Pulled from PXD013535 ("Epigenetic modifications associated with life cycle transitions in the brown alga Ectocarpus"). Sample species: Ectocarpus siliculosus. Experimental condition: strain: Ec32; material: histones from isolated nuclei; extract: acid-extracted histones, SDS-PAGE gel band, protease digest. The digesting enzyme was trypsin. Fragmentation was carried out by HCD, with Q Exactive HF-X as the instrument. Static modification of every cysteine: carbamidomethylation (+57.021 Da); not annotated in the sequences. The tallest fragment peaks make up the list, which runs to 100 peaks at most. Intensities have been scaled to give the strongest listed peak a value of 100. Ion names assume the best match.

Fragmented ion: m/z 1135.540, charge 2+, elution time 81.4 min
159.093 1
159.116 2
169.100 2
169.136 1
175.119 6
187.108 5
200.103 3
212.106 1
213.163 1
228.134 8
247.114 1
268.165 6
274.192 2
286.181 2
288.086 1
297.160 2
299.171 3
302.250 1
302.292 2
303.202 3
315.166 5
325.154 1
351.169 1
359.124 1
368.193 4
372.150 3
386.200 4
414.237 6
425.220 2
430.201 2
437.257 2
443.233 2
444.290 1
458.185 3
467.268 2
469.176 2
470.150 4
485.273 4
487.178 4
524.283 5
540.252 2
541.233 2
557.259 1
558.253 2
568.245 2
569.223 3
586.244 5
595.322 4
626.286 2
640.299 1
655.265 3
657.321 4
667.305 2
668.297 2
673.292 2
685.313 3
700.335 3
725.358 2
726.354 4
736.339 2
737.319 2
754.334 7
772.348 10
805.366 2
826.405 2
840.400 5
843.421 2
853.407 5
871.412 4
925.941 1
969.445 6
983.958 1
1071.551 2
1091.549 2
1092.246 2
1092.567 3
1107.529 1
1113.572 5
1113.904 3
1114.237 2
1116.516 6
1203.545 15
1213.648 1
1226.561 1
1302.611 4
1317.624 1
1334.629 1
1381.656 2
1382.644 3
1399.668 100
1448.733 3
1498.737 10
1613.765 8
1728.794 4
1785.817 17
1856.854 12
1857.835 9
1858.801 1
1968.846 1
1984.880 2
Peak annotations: a2 (159.116) | b2-18 (169.100) | y1 (175.119) | b2 (187.108) | QA internal (200.103) | VQ internal (228.134) | b3-18 (268.165) | y2 (274.192) | b3 (286.181) | GDD internal (288.086) | VQA internal (299.171) | SVQ internal (315.166) | QAGD internal (372.150) | b4 (414.237) | y3 (437.257) | b5-18 (467.268) | b5 (485.273) | y4 (524.283) | y5 (595.322) | b7-17 (640.299) | b7 (657.321) | y12^2 (700.335) | y6 (726.354) | b8-18 (754.334) | b8 (772.348) | y7 (840.400) | a9 (843.421) | b9-18 (853.407) | b9 (871.412) | y8 (969.445) | y18-18^2 (983.958) | y9 (1116.516) | y10 (1203.545) | y11 (1302.611) | y12-18 (1381.656) | y12-17 (1382.644) | y12 (1399.668) | y13 (1498.737) | y14 (1613.765) | y15 (1728.794) | y16 (1785.817) | y17 (1856.854)
Best match: VSVQAGDDVPVSFENMASYVR, probability 0.99
Molecular formula: C98H152N26O34S
Calculated mass: 2269.0685 Da
Matched intensity: 70%
From protein: Glycosyl-hydrolase 114-associated domain-containing protein (Esi_0185_0046, D7FP50)
Residues: 288-308
Protein's organism: Ectocarpus siliculosus
Residues whose order the peaks leave open: V1-S2